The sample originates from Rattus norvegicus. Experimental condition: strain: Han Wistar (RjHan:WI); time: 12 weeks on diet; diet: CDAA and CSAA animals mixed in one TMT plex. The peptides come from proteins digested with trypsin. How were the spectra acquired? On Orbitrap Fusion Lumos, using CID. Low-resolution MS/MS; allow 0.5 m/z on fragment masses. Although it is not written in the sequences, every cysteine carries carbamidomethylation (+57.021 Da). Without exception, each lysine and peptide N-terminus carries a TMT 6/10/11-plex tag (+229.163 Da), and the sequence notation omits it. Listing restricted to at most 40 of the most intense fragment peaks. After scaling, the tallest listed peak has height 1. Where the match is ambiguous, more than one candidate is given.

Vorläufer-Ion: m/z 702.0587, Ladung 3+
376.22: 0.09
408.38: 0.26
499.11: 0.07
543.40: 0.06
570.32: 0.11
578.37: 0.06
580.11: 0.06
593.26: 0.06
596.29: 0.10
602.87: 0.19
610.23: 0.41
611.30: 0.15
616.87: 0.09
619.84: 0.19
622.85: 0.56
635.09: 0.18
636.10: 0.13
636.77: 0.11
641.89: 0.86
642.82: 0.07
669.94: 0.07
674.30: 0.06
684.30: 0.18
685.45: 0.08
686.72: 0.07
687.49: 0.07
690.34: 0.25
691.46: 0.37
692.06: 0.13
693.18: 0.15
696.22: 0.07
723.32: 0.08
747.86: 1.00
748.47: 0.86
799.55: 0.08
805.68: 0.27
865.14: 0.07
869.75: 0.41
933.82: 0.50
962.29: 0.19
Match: DLKPENLLIDQQGY
Estimated confidence: very strong
Other contenders: none found
Modifications: only the fixed ones; Share of listed intensity explained: 46%; Backbone bonds with an ion: 9 of 13; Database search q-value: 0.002; Protein match: cAMP-dependent protein kinase catalytic subunit alpha (Prkaca, P27791); Residues: 167-180; Organism: Rattus norvegicus; Precursor neutral mass: 2103.154 Da; Order taken from the database: D1-K3, P4-N6
What each peak is: b3^2+ = 408.38 | b6^2+ = 578.37 | y5-17 = 593.26 | y5 = 610.23 | y5 M+1 = 611.30 | b7^2+ = 635.09 | b8^2+ = 691.46 | precursor-18^3+ = 696.22 | y6 = 723.32 | b9^2+ = 747.86 | b10^2+ = 805.68 | b11^2+ = 869.75 | b12^2+ = 933.82 | b13^2+ = 962.29